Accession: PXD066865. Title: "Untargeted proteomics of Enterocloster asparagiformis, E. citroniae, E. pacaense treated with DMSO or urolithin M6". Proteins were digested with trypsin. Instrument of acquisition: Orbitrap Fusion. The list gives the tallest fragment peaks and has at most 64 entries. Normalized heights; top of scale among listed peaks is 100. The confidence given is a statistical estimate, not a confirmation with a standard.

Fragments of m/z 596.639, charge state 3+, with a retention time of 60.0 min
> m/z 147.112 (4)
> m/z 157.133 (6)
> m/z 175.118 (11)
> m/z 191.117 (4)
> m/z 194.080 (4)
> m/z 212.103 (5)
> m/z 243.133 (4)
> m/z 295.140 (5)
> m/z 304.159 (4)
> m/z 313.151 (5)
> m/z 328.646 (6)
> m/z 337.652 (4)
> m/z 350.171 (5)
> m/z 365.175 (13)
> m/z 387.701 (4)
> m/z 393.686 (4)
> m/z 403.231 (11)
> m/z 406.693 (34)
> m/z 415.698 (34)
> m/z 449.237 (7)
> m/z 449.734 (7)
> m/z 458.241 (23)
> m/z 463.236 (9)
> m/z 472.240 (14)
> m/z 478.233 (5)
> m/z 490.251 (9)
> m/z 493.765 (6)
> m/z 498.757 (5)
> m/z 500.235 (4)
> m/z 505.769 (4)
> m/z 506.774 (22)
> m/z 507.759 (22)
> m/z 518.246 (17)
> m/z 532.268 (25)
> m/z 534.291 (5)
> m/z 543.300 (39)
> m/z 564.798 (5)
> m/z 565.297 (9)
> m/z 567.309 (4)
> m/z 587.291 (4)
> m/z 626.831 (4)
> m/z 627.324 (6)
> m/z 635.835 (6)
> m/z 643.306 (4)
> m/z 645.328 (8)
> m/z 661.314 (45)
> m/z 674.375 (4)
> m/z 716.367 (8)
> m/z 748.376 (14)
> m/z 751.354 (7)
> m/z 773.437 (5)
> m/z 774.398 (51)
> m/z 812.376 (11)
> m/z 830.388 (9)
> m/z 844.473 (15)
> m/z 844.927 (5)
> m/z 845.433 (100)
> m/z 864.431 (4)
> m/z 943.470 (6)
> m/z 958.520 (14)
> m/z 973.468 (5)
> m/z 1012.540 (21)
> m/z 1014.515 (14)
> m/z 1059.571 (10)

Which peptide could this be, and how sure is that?
VGHSHPNTIALEEVER (0.99)

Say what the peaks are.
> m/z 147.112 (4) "?"
> m/z 157.133 (6) "?"
> m/z 175.118 (11) "y1"
> m/z 191.117 (4) "?"
> m/z 194.080 (4) "?"
> m/z 212.103 (5) "int. PN"
> m/z 243.133 (4) "int. LE"
> m/z 295.140 (5) "int. PNT-H2O"
> m/z 304.159 (4) "y2"
> m/z 313.151 (5) "int. PNT"
> m/z 328.646 (6) "?"
> m/z 337.652 (4) "?"
> m/z 350.171 (5) "?"
> m/z 365.175 (13) "b7^2"
> m/z 387.701 (4) "y6^2"
> m/z 393.686 (4) "?"
> m/z 403.231 (11) "y3"
> m/z 406.693 (34) "b8-H2O^2"
> m/z 415.698 (34) "b8^2"
> m/z 449.237 (7) "?"
> m/z 449.734 (7) "?"
> m/z 458.241 (23) "?"
> m/z 463.236 (9) "b9-H2O^2"
> m/z 472.240 (14) "b9^2"
> m/z 478.233 (5) "?"
> m/z 490.251 (9) "a5"
> m/z 493.765 (6) "?"
> m/z 498.757 (5) "b10-H2O^2"
> m/z 500.235 (4) "b5-H2O"
> m/z 505.769 (4) "?"
> m/z 506.774 (22) "?"
> m/z 507.759 (22) "b10^2"
> m/z 518.246 (17) "b5"
> m/z 532.268 (25) "y4"
> m/z 534.291 (5) "?"
> m/z 543.300 (39) "?"
> m/z 564.798 (5) "?"
> m/z 565.297 (9) "?"
> m/z 567.309 (4) "?"
> m/z 587.291 (4) "?"
> m/z 626.831 (4) "y11-H2O^2"
> m/z 627.324 (6) "y11-NH3^2"
> m/z 635.835 (6) "y11^2"
> m/z 643.306 (4) "y5-H2O"
> m/z 645.328 (8) "?"
> m/z 661.314 (45) "y5"
> m/z 674.375 (4) "?"
> m/z 716.367 (8) "?"
> m/z 748.376 (14) "?"
> m/z 751.354 (7) "?"
> m/z 773.437 (5) "?"
> m/z 774.398 (51) "y6"
> m/z 812.376 (11) "b8-H2O"
> m/z 830.388 (9) "b8"
> m/z 844.473 (15) "?"
> m/z 844.927 (5) "y15^2"
> m/z 845.433 (100) "y7"
> m/z 864.431 (4) "?"
> m/z 943.470 (6) "b9"
> m/z 958.520 (14) "y8"
> m/z 973.468 (5) "?"
> m/z 1012.540 (21) "?"
> m/z 1014.515 (14) "b10"
> m/z 1059.571 (10) "y9"

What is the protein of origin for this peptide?
Phenylalanine--tRNA ligase alpha subunit (pheS, A0A3E2VMH8, Enterocloster citroniae), residues 104 to 119; number of other genes with the same peptide: 2.

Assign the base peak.
The ion y7 gives the peak at m/z 845.433; it corresponds to the last 7 residues (ALEEVER), charge 1+.